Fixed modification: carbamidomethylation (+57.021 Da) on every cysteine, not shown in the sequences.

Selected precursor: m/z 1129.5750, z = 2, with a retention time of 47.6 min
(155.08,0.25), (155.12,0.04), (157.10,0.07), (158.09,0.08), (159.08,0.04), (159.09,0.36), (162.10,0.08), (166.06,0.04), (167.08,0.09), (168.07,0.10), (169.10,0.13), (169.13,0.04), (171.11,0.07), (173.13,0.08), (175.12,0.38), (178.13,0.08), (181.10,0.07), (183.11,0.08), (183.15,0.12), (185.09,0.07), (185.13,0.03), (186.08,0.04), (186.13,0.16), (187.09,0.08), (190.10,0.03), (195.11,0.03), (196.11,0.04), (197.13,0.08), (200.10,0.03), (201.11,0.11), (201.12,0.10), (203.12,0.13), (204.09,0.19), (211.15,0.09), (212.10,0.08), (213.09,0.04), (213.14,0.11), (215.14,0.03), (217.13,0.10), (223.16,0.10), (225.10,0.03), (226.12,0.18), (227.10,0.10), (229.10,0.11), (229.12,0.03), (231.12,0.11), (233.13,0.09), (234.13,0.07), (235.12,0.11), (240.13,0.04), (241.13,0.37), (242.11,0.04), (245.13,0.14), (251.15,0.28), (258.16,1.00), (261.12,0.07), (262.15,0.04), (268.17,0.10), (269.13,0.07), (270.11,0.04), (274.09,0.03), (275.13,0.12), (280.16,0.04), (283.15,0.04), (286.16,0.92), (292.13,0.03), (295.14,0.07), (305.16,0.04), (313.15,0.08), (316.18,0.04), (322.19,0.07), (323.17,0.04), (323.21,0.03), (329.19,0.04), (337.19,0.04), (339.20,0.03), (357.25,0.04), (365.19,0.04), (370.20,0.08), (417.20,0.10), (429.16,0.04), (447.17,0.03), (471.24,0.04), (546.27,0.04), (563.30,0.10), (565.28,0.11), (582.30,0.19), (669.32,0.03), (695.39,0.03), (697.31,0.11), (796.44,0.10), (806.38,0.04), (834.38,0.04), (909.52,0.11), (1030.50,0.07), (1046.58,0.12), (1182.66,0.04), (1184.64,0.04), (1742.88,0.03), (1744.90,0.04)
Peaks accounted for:
175.12  y1
322.19  y2
582.30  y4
695.39  y5
796.44  y6
909.52  y7
1046.58  y8
1742.88  y14
286.16  b2
417.20  b3
158.09  y1-NH3
305.16  y2-NH3
565.28  y4-NH3
258.16  a2
447.17  internal PMMS
697.31  internal PMMSLH
159.09  imm W
Likeliest peptide: WVMVPMMSLHHLTIPYFR - 0.99
Modifications: none; Molecular formula: C107H160N26O22S3; Precursor error: -0.4 ppm; Intensity explained: 37%; Protein: Alpha-1-antichymotrypsin (SERPINA3, P01011); Species: Homo sapiens; Order not shown by the fragments: W1-V2, P5-H10, P15-Y16

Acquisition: Sample: Homo sapiens. The sample: material: urinary exosomes. Protease for the digest: trypsin. The fragmentation method was HCD.